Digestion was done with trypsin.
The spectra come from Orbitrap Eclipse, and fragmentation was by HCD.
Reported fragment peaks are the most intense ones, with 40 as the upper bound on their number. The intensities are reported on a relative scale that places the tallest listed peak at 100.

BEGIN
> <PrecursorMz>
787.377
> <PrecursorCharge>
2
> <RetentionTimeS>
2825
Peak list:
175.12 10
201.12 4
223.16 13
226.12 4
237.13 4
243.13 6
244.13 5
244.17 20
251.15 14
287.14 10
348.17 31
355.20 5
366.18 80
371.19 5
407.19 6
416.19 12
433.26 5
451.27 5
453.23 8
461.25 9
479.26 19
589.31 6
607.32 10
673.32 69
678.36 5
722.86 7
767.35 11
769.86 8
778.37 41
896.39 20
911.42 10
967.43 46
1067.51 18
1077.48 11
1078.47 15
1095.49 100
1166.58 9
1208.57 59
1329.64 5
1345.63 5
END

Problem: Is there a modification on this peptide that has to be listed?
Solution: Nope.

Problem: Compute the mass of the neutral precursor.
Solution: Applying (m/z − 1.00728) × 2 yields 1572.739 Da.

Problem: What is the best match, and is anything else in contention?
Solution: EVHIQAENAEFMR (0.99)

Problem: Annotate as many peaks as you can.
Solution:
| m/z | ion |
|---|---|
| 1095.49 | y9 |
| 366.18 | b3 |
| 673.32 | y11++ |
| 1208.57 | y10 |
| 967.43 | y8 |
| 778.37 | parent-H2O++ |
| 348.17 | b3-H2O |
| 896.39 | y7 |
| 479.26 | b4 |
| 1078.47 | y9-NH3 |
| 251.15 | HI internal |
| 223.16 | HI-CO internal |
| 767.35 | y6 |
| 1077.48 | y9-H2O |
| 175.12 | y1 |
| 607.32 | b5 |
| 461.25 | b4-H2O |
| 453.23 | y3 |
| 722.86 | y12++ |
| 589.31 | b5-H2O |
| 451.27 | a4 |
| 1345.63 | y11 |
| 678.36 | b6 |
| 201.12 | a2 |
| 237.13 | VH internal |